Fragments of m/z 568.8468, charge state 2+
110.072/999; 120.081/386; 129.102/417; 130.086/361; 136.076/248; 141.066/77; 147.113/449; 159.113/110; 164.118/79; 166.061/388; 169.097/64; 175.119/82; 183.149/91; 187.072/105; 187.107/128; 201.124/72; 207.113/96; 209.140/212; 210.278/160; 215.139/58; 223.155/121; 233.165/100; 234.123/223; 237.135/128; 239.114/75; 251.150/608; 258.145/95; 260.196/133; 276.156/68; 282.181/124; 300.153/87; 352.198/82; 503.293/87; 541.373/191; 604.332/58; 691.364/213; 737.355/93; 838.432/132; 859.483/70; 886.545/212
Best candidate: IHTLMPAIIK
Chance of being right: 99%
Modified residues: none; Precursor error: +0.3 ppm; Matched intensity: 53%; Cleavages seen: 5 of 9; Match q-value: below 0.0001; Organism: Bacillus subtilis; Observed mass: 1135.679 Da; Residues the ladder does not order: I1-H2, L4-M5, P6-I8
Fragment ions:
- y1, 147.113
- y2, 260.196
- y5, 541.373
- y8, 886.545
- b2, 251.150
- b3, 352.198
- y1-H2O, 129.102
- y1-NH3, 130.086
- b8-H2O, 859.483
- a2, 223.155
- internal PA, 169.097
- internal TL, 215.139
- internal HT, 239.114
- internal PAI, 282.181
- imm. H, 110.072

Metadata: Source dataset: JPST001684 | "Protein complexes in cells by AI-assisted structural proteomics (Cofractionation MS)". This one is from Bacillus subtilis subsp. subtilis str. 168. Conditions of this sample: strain: 168. The digesting enzyme was trypsin. MS used: Q Exactive.